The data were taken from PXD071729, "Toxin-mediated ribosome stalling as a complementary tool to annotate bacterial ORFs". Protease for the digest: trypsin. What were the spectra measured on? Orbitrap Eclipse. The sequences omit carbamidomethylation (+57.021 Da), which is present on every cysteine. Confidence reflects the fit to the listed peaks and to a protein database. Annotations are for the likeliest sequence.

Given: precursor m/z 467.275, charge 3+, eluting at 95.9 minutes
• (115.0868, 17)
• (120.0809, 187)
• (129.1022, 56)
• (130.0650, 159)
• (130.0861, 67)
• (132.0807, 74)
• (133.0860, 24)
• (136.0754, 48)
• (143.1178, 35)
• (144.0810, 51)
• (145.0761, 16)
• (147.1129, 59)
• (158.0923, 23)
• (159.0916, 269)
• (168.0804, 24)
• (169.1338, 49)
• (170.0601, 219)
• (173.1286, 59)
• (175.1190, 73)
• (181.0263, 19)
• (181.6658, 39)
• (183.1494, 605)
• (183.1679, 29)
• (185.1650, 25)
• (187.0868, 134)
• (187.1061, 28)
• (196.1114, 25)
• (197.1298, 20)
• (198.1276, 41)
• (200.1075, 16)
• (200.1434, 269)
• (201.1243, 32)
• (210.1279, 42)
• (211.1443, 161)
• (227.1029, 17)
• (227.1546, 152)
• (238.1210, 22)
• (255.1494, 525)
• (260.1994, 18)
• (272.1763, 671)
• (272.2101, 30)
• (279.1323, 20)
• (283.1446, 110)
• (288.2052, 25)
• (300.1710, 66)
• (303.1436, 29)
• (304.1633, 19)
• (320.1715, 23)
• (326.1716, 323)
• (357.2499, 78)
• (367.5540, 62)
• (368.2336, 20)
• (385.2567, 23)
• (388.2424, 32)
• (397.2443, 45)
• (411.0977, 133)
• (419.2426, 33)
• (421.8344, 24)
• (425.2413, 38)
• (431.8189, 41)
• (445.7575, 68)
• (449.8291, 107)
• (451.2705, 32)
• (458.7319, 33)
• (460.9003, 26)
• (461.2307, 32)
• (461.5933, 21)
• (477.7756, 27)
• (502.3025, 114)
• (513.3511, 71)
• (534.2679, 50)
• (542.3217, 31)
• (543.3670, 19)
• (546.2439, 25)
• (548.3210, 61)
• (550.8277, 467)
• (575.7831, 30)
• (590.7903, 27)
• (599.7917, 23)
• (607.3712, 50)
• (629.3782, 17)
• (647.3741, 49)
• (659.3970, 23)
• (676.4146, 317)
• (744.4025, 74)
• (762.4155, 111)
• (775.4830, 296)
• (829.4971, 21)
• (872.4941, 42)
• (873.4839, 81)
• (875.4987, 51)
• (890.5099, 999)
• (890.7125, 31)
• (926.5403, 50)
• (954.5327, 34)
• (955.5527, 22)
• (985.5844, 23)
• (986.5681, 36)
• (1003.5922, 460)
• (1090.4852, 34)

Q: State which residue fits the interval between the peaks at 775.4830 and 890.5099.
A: A residue mass of 115.0269, that of aspartate (D), matches the observed gap of 115.0269.

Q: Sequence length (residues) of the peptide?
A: Residue count: 11.

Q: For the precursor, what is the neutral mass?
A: Result 1398.803 Da; calc: (m/z − 1.00728) × 3.

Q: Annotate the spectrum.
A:
129.10 y1-H2O
130.09 y1-NH3
136.08 imm. Y
147.11 y1
159.09 imm. W
183.15 LP-CO internal
211.14 LP internal
260.20 y2
272.18 a2
300.17 b2
320.17 YR internal
326.17 PLD internal
357.25 y3
367.55 y9 3+
388.24 y6 2+
419.24 VYR internal
425.24 PLDV internal
445.76 y7 2+
502.30 y8 2+
513.35 y4
534.27 DVYR internal
550.83 y9 2+
607.37 y10 2+
676.41 y5
744.40 PLDVYR internal
775.48 y6
872.49 y7-H2O
873.48 y7-NH3
890.51 y7
985.58 y8-H2O
986.57 y8-NH3
1003.59 y8

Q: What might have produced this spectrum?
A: WLPLDVYRPLK (confidence 99%)